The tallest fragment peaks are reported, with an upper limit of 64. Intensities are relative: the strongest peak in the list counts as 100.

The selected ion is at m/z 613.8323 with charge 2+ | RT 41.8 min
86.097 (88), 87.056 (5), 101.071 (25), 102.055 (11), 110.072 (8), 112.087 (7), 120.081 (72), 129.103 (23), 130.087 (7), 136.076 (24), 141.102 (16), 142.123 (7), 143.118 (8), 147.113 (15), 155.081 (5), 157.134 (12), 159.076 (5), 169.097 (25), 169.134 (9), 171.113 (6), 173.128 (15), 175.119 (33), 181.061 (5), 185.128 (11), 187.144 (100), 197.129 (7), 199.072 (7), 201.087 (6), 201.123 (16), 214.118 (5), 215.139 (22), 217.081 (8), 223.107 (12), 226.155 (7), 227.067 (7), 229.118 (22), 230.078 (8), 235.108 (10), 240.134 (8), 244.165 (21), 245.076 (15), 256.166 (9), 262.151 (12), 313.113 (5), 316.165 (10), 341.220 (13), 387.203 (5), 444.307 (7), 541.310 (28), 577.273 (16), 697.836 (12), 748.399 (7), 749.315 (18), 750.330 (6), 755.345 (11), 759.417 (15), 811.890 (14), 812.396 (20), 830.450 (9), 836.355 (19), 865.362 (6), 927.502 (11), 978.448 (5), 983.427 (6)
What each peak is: 175.119 (y(1)) | 541.310 (y(5)) | 759.417 (y(7)) | 830.450 (y(8)) | 927.502 (y(9)) | 229.118 (b(2)) | 201.123 (a(2)) | 240.134 (internal-APA) | 316.165 (internal-PAF) | 387.203 (internal-APAF) | 102.055 (immonium E) | 112.087 (immonium R-NH3) | 120.081 (immonium F)
Likeliest peptide: VEAPAFAPPATR [99%]
Modified residues: none; Monoisotopic mass: 1225.6455 Da; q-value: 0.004; Taxon: Phaeocystis antarctica; Precursor neutral mass: 1225.650 Da

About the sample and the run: This sample is of Phaeocystis antarctica origin. enzyme=trypsin. These spectra were measured on Q Exactive.